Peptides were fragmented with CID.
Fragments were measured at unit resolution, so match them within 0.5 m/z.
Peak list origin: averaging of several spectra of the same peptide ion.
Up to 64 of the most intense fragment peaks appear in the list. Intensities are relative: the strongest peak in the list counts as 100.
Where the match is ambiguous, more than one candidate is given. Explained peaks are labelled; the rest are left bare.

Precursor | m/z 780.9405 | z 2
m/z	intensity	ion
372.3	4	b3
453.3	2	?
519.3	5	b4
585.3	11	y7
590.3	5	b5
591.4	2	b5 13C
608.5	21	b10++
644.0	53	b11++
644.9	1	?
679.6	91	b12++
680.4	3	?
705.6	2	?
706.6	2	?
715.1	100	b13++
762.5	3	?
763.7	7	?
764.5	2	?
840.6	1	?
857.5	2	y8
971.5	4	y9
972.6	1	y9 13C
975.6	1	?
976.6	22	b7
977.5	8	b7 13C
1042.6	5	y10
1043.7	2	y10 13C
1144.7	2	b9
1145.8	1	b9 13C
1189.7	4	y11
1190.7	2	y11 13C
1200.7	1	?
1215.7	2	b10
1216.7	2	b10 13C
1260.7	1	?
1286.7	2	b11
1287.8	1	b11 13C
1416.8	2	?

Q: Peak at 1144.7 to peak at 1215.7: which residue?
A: A difference of 71.0 is observed; it matches alanine (A), residue mass 71.0.

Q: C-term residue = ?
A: Asparagine, symbol N.

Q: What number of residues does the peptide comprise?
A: Length: 14 residues.

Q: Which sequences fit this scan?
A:
* (+144.10)-GVAFANK(+144.10)PAAAAAN | 99%

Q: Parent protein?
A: Malate dehydrogenase, chloroplastic (At3g47520, Q9SN86), residues 390 to 403.

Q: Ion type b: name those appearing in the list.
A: b3, b4, b5, b7, b9, b10, b11, b12 and b13.

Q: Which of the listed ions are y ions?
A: y7, y8, y9, y10 and y11.

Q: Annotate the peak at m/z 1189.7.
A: m/z 1189.7 represents y11, namely the last 11 residues (FANKPAAAAAN), charge 1+.